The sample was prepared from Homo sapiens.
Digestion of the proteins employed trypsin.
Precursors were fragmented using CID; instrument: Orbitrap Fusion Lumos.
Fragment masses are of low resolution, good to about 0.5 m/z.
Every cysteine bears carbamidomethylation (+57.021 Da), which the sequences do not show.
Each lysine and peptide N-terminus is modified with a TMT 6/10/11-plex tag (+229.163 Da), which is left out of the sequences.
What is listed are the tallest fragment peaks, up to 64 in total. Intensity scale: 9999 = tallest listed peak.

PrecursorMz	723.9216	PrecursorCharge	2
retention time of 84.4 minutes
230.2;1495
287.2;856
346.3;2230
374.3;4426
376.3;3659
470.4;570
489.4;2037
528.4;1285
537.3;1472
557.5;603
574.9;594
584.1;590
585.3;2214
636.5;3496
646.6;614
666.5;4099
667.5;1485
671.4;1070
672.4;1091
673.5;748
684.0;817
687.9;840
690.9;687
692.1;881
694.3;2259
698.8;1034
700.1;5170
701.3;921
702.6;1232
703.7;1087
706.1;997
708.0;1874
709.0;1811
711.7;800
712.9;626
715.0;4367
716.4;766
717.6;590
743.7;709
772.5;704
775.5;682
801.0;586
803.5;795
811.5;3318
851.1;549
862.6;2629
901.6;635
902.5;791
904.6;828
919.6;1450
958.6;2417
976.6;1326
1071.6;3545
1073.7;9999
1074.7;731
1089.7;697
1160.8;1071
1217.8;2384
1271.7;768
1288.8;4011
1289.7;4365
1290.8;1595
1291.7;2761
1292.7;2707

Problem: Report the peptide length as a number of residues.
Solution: Residue count: 10.

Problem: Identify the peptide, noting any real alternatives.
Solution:
* GSPGGPEFLK (very high)

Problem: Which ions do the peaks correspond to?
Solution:
- 376.3: y1
- 489.4: y2
- 636.5: y3
- 862.6: y5
- 919.6: y6
- 976.6: y7
- 1073.7: y8
- 537.3: y8++
- 1160.8: y9
- 287.2: b1
- 374.3: b2
- 528.4: b4
- 585.3: b5
- 811.5: b7
- 958.6: b8
- 1071.6: b9
- 901.6: y6-H2O
- 346.3: a2
- 557.5: a5
- 715.0: precursor-H2O++
- 1074.7: y8 iso1

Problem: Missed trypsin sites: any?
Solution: No.

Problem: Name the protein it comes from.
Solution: FLYWCH-type zinc finger-containing protein 1 (FLYWCH1, Q4VC44), residues 502 to 511.